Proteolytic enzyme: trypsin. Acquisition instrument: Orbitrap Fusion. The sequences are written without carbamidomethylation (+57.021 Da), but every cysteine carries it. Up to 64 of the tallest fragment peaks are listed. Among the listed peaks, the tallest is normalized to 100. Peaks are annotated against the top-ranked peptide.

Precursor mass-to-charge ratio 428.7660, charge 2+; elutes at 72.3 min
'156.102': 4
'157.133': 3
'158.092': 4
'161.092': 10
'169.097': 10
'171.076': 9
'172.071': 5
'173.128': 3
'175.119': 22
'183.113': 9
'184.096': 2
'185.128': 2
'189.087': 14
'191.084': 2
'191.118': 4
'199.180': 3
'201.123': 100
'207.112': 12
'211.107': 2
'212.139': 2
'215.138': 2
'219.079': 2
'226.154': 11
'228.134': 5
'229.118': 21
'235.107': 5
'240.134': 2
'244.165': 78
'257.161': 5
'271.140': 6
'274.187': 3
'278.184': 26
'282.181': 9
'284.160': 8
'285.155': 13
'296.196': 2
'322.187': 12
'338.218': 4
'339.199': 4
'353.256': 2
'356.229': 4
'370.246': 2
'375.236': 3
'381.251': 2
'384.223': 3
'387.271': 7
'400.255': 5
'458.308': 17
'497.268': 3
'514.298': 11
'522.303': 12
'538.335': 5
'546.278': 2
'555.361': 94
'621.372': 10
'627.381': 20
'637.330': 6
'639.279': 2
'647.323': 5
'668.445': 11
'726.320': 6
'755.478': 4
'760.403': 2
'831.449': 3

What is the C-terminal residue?
R (arginine).

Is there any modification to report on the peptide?
No modification to report.

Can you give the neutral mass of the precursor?
855.517 Da, i.e. (m/z − 1.00728) × 2.

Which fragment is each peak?
- 158.092: y1-NH3
- 161.092: a2
- 171.076: b2-H2O
- 175.119: y1
- 189.087: b2
- 257.161: y2-NH3
- 274.187: y2
- 278.184: y5++
- 282.181: int. LPA
- 284.160: b3-H2O
- 370.246: y3-NH3
- 381.251: int. PALV
- 387.271: y3
- 458.308: y4
- 538.335: y5-NH3
- 555.361: y5
- 668.445: y6
- 755.478: y7

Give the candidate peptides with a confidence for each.
1. TSLPALVR: high
Probably mixed in: GAVDLALTYHAR/3 at m/z 429.57, with b3 228.134, y4 546.278, y5 647.323, y7 831.449